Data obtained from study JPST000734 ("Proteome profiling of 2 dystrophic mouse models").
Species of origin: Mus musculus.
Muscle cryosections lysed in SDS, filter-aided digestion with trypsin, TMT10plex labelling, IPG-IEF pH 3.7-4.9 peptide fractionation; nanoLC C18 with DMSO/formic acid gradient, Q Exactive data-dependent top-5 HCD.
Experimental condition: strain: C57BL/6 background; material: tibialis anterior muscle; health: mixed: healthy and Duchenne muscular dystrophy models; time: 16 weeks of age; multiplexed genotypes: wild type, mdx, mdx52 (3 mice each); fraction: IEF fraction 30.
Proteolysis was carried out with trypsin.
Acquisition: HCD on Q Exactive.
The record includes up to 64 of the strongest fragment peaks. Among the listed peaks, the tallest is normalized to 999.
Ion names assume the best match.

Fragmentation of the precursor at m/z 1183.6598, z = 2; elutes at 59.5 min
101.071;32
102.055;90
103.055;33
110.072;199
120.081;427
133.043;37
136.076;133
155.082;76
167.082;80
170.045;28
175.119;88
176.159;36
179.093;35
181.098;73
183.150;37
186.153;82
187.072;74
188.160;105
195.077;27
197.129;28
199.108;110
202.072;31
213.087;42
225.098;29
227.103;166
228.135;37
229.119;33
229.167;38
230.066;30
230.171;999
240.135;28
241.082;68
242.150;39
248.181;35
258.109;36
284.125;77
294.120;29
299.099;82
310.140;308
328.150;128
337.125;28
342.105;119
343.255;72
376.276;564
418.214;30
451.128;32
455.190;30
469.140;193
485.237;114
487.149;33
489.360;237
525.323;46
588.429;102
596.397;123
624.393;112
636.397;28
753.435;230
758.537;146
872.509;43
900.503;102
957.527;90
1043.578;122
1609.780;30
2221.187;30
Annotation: 376.276 = y1 +K[TMT6plex]; 489.360 = y2 +I; 588.429 = y3 +V; 758.537 = y5 +GL; 525.323 = b3 +[TMT6plex]-PPT; 624.393 = b4 +V; 753.435 = b5 +E; 900.503 = b6 +F; 957.527 = b7 +G; 596.397 = a4; 872.509 = a6; 284.125 = int GPE; 102.055 = imm(E); 120.081 = imm(F); 136.076 = imm(Y); 230.171 = whole tag
Peptide call: [TMT6plex]-PPTVEFGPEYFDGLVIK[TMT6plex]
P(correct): 0.99
PTMs: a TMT 6/10/11-plex tag on the N-terminus and a TMT 6/10/11-plex tag on K17
Molecular formula: C108[13C]8H174N20[15N]2O30
Calculated mass: 2365.2975 Da
Precursor error: +3.2 ppm
Intensity explained: 52%
Protein match: Titin (Ttn, A2ASS6)
Protein's organism: Mus musculus
Precursor neutral mass: 2365.305 Da
Peptide ends: one end was not made by the enzyme
Order not fixed by the main ion series: P1-T3, P8-D12, G13-L14